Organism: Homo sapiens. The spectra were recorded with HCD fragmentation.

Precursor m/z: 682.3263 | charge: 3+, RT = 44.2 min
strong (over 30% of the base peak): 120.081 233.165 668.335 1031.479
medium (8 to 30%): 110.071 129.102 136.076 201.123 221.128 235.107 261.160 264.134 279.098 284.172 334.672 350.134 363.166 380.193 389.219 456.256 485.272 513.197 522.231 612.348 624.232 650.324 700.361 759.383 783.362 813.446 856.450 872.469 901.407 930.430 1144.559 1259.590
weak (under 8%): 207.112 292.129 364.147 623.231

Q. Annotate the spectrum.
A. y2 +HK = 284.172 | y4 +TA = 456.256 | y6 +PD = 668.335 | y6²⁺ = 334.672 | y7 +D = 783.362 | y8 +F = 930.430 | y9 +T = 1031.479 | y10 +I = 1144.559 | y11 +D = 1259.590 | b2 +FL = 261.160 | b3 +Q = 389.219 | b7 = 901.407 | y1-H2O = 129.102 | y6-H2O = 650.324 | a2 = 233.165 | int YA-CO = 207.112 | int YA = 235.107 | int QY-CO = 264.134 | int YD = 279.098 | int QY = 292.129 | int AYD = 350.134 | int QYA = 363.166 | int YAYD = 513.197 | int PDTAH = 522.231 | imm H = 110.071 | imm F = 120.081 | imm Y = 136.076

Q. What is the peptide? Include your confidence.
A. FLQYAYDITFDPDTAHK [0.99]